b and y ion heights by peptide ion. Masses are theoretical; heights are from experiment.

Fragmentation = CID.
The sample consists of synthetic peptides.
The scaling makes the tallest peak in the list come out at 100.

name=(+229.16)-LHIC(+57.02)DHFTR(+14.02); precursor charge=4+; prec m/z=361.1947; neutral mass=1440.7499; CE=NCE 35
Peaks
• 189.135[17] = y1
• 219.129[52] = y3++
• 230.450[32] = y5+++
• 240.660[76] = b2++
• 283.794[6] = y6+++
• 287.658[39] = y4++
• 290.182[74] = y2
• 297.202[10] = b3++
• 321.489[45] = y7+++
• 335.843[71] = b6+++
• 343.254[46] = b1
• 345.172[31] = y5++
• 367.175[4] = y8+++
• 377.218[7] = b4++
• 384.866[11] = b7+++
• 418.548[8] = b8+++
• 425.187[52] = y6++
• 434.731[34] = b5++
• 437.251[69] = y3
• 480.313[68] = b2
• 481.729[100] = y7++
• 503.261[46] = b6++
• 550.259[2] = y8++
• 574.310[6] = y4
• 593.397[5] = b3
• 689.337[6] = y5
• 753.428[2] = b4
• 868.455[4] = b5
END

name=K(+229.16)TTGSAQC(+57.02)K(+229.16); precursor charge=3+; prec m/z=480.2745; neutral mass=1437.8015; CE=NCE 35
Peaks
• 230.160[7] = b2++
• 268.657[14] = y2++
• 309.195[1] = b4++
• 332.686[47] = y3++
• 352.711[6] = b5++
• 368.205[17] = y4++
• 376.276[51] = y1
• 388.229[50] = b6++
• 411.721[9] = y5++
• 440.231[12] = y6++
• 452.258[100] = b7++
• 459.313[52] = b2
• 490.755[4] = y7++
• 532.274[50] = b8++
• 536.306[80] = y2
• 541.279[3] = y8++
• 560.361[7] = b3
• 617.382[8] = b4
• 664.365[46] = y3
• 704.414[9] = b5
• 735.402[2] = y4
• 775.451[21] = b6
• 903.510[6] = b7
END

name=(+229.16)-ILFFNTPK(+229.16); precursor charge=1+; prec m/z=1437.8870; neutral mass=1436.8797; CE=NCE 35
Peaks
• 456.338[12] = b2
• 473.328[51] = y2
• 574.376[11] = y3
• 603.407[29] = b3
• 688.419[16] = y4
• 750.475[30] = b4
• 835.488[24] = y5
• 864.518[66] = b5
• 965.566[100] = b6
• 982.556[29] = y6
• 1062.619[5] = b7
• 1095.640[51] = y7
END

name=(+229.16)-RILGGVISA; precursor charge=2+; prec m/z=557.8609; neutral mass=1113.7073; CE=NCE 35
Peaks
• 177.087[7] = y2
• 290.171[2] = y3
• 335.234[2] = b4++
• 363.745[7] = b5++
• 386.271[4] = b1
• 413.279[46] = b6++
• 469.821[100] = b7++
• 499.355[20] = b2
• 513.337[85] = b8++
• 612.439[3] = b3
• 669.461[1] = b4
• 726.482[5] = b5
• 729.451[3] = y8
• 825.551[43] = b6
• 938.635[24] = b7
END

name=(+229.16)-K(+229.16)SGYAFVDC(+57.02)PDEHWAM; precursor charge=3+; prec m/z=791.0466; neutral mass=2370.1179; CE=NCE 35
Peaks
• 447.776[6] = b4++
• 483.295[6] = b5++
• 544.234[6] = y4
• 556.829[18] = b6++
• 587.428[6] = b1
• 606.363[15] = b7++
• 630.245[3] = y10++
• 663.877[100] = b8++
• 673.276[12] = y5
• 674.460[15] = b2
• 703.779[18] = y11++
• 731.482[6] = b3
• 739.297[3] = y12++
• 743.892[21] = b9++
• 849.932[82] = b11++
• 885.356[3] = y7
• 894.545[3] = b4
• 914.453[76] = b12++
• 965.582[3] = b5
• 982.982[30] = b13++
• 1045.387[12] = y8
• 1076.022[3] = b14++
• 1112.651[6] = b6
• 1160.414[3] = y9
• 1211.719[3] = b7
END